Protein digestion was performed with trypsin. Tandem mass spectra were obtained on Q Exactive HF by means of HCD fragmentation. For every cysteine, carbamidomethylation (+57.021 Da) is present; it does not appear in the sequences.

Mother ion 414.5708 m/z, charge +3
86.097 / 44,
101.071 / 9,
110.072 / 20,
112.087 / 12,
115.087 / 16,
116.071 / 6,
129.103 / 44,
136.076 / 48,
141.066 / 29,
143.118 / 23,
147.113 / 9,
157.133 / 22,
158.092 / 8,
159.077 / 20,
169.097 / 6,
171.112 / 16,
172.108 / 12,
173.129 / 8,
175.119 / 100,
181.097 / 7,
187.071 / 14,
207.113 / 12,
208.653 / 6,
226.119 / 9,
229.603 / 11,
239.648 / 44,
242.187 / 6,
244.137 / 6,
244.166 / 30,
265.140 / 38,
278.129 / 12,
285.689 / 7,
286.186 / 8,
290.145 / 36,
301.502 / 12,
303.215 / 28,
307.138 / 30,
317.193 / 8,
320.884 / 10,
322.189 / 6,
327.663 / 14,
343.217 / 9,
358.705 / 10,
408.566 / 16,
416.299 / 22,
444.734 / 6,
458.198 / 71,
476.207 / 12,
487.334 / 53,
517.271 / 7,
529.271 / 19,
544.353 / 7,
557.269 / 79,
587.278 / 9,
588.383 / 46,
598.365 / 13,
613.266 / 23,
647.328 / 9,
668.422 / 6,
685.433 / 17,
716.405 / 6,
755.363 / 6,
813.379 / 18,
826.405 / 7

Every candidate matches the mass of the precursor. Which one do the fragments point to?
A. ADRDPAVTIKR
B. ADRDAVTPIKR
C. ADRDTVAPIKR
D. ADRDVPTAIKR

D - ADRDVPTAIKR.

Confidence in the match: secure
Peak assignments:
86.097 → imm(L/I)
112.087 → imm(R-NH3)
158.092 → y1-NH3
159.077 → a2
175.119 → y1
187.071 → b2
208.653 → y3(2+)
229.603 → b4(2+)
242.187 → int(IK)
285.689 → y5-H2O(2+)
286.186 → y2-NH3
303.215 → y2
327.663 → b6(2+)
343.217 → y6(2+)
408.566 → precursor-H2O(3+)
416.299 → y3
458.198 → b4
487.334 → y4
529.271 → a5
557.269 → b5
588.383 → y5
685.433 → y6
755.363 → b7
826.405 → b8